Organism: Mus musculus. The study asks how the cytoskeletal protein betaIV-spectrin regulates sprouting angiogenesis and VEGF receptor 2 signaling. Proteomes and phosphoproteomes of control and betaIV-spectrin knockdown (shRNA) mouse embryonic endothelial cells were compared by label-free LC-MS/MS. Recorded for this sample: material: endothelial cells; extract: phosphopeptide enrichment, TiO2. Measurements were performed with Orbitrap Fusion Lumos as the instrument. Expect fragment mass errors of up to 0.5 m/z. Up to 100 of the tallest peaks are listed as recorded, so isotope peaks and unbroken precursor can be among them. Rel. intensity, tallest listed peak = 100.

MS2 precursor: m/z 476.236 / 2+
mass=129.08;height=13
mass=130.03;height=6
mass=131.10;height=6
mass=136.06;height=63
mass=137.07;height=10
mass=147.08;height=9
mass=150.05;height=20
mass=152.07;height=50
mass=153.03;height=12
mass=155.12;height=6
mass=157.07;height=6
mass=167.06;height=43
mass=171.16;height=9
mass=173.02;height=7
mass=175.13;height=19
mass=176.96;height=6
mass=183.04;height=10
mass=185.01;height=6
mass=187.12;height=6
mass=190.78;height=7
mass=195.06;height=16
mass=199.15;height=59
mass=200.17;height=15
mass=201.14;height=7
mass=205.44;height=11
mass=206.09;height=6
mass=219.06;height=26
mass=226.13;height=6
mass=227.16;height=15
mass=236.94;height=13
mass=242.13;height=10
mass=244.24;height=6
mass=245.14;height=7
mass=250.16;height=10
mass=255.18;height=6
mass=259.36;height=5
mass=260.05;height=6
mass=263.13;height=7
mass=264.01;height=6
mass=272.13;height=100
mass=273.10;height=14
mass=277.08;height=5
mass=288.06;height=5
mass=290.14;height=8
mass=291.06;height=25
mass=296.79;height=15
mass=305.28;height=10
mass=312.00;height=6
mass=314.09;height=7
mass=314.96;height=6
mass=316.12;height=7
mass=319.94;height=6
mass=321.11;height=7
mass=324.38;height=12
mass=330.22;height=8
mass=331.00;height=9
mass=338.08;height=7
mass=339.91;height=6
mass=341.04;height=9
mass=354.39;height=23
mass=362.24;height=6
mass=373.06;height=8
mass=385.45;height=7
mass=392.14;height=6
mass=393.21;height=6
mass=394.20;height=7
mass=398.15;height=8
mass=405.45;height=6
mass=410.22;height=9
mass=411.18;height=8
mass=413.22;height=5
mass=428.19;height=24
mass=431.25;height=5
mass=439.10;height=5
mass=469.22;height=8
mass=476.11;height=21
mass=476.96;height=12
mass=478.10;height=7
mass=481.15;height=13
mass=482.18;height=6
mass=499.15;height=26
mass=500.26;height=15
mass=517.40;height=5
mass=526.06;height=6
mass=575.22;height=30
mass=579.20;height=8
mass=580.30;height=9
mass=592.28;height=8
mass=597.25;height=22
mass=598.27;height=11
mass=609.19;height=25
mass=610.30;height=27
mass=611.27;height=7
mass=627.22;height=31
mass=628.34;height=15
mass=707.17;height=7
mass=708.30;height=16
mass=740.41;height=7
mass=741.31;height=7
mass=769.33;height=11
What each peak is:
m/z 157.07: y1-18
m/z 175.13: y1
m/z 199.15: a2
m/z 227.16: b2
m/z 272.13: y2
m/z 341.04: y3-98
m/z 428.19: y4-98
m/z 439.10: y3
m/z 499.15: y5-98
m/z 597.25: y5
m/z 598.27: y5 13C
m/z 627.22: y6-98
m/z 628.34: y6-98 13C
m/z 708.30: y6-17
m/z 740.41: y7-98
Peptide candidates:
1) LLQASS[+79.9663]PR | 0.90
2) LLQAS[+79.9663]SPR | 0.10
Localization is not certain.
Modified residues: phosphorylation on S6
Theoretical neutral mass: 950.4586 Da
Bonds covered: 5 of 7
Protein match: TATA box-binding protein-associated factor RNA polymerase I subunit C (Taf1c, Q6PDZ2)
Residues: 571-578
Order not fixed by the main ion series: A4-S5